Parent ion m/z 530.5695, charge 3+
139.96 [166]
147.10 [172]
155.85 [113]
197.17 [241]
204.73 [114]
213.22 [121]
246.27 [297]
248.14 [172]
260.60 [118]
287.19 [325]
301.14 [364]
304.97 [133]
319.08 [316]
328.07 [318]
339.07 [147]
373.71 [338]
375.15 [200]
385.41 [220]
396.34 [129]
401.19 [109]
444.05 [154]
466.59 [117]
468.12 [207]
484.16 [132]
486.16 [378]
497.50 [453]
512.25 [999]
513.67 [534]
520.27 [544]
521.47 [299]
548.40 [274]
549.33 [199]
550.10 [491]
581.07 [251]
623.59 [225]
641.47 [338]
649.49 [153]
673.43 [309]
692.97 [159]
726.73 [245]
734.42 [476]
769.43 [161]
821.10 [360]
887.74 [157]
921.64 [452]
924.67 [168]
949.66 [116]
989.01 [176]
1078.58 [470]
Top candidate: FRDEESGQEHEAR
ID confidence: 0.99
Mods: none; Elemental formula: C64H96N22O26; Precursor mass error: +0.0 ppm; Cleavages seen: 6 of 12; Measured neutral mass: 1588.687 Da
Peak annotations: 246.27 is y2+; 375.15 is y3+; 512.25 is y4+; 641.47 is y5+; 769.43 is y6+; 385.41 is y6++; 548.40 is b4+; 949.66 is b8+; 1078.58 is b9+; 401.19 is b3-H2O+; 649.49 is a5+

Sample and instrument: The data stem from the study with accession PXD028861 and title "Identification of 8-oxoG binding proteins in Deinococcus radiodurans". Organism of origin: Deinococcus radiodurans R1 = ATCC 13939 = DSM 20539. Digestion enzyme: trypsin. The peptide ions were fragmented by HCD. Fragments were measured at unit resolution, so match them within 0.5 m/z.